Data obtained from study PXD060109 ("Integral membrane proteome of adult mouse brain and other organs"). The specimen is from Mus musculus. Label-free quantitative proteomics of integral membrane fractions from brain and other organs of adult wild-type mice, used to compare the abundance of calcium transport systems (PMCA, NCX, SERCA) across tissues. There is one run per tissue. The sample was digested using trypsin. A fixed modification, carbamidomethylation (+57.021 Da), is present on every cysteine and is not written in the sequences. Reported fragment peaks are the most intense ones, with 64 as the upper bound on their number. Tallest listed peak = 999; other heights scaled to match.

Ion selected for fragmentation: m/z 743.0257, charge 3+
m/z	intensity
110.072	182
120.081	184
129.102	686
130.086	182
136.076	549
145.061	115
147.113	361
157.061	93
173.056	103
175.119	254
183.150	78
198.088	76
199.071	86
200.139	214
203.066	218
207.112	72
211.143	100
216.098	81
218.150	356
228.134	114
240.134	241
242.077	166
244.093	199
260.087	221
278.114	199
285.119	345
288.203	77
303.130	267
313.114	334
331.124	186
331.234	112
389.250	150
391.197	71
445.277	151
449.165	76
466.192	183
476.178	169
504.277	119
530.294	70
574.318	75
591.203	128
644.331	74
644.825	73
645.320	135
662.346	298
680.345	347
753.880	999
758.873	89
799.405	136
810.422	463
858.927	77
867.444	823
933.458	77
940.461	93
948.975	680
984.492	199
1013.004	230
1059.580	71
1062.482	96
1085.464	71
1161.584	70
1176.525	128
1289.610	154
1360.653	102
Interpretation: SN(deam)GAYNIFANDRESIENLAK [confident]
Modifications: deamidation on N2; Molecular formula: C95H147N27O35; Theoretical neutral mass: 2226.0553 Da; Error: -0.0 ppm; Bonds covered: 14 of 19; Species: Mus musculus; Neutral mass: 2226.055 Da; Residues the ladder does not order: S1-N2, N10-D11, R12-I15
Marked peaks:
F immonium: 120.08
y1-H2O: 129.10
y1-NH3: 130.09
Y immonium: 136.08
int(N(deam)G-CO): 145.06
y1: 147.11
int(N(deam)G): 173.06
y2-H2O: 200.14
b2: 203.07
int(EN-CO): 216.10
y2: 218.15
int(NI): 228.13
b3-H2O: 242.08
int(EN): 244.09
b3: 260.09
int(YN): 278.11
a4: 303.13
b4-H2O: 313.11
b4: 331.12
y3: 331.23
int(YNI): 391.20
y4: 445.28
b5-H2O: 476.18
y9++: 530.29
y5: 574.32
b6-NH3: 591.20
y11++: 644.83
y12++: 680.35
y13++: 753.88
y14++: 810.42
y15-NH3++: 858.93
y15++: 867.44
y16-NH3++: 940.46
y16++: 948.98
y17++: 984.49
y18++: 1013.00
y9: 1059.58